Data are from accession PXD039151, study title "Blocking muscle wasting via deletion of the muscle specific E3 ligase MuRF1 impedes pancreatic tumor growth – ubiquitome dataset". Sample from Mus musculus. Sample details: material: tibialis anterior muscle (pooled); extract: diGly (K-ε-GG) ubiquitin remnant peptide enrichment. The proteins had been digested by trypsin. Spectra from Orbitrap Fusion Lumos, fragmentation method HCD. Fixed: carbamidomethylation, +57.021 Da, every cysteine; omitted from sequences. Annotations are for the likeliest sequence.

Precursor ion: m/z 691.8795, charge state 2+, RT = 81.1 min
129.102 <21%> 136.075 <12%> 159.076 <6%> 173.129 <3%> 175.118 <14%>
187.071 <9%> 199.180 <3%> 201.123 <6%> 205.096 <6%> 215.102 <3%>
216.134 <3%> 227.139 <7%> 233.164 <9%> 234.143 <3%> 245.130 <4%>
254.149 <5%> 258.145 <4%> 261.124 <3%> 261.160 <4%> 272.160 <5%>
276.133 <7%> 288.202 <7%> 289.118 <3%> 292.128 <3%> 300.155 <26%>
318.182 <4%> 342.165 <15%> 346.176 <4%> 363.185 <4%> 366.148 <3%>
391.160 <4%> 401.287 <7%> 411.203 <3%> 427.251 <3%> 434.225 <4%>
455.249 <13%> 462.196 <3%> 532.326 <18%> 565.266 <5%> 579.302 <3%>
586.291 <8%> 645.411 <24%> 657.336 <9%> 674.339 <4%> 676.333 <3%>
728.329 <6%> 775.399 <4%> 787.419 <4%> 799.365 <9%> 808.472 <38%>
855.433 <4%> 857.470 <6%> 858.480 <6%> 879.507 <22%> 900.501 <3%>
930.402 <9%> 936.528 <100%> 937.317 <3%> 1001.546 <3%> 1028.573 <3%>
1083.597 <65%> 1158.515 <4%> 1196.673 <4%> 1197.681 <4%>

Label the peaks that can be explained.
175.118: y1, 288.202: y2, 401.287: y3, 532.326: y4, 645.411: y5, 808.472: y6, 879.507: y7, 936.528: y8, 1083.597: y9, 1196.673: y10, 187.071: b2, 300.155: b3, 159.076: a2, 272.160: a3, 205.096: int(FG), 233.164: int(IF-CO), 245.130: int(IM), 261.160: int(IF), 276.133: int(FGA), 292.128: int(GAY), 318.182: int(IFG), 136.075: imm Y, 1197.681: y10 M+1

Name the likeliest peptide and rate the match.
1) ADIFGAYIMLLR [very strong]

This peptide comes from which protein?
Cullin-associated NEDD8-dissociated protein 2 (Cand2, Q6ZQ73), residues 393 to 404.

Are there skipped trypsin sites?
Missed sites: 0.

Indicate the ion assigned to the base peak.
m/z 936.528 represents y8, namely the last 8 residues (GAYIMLLR), charge 1+.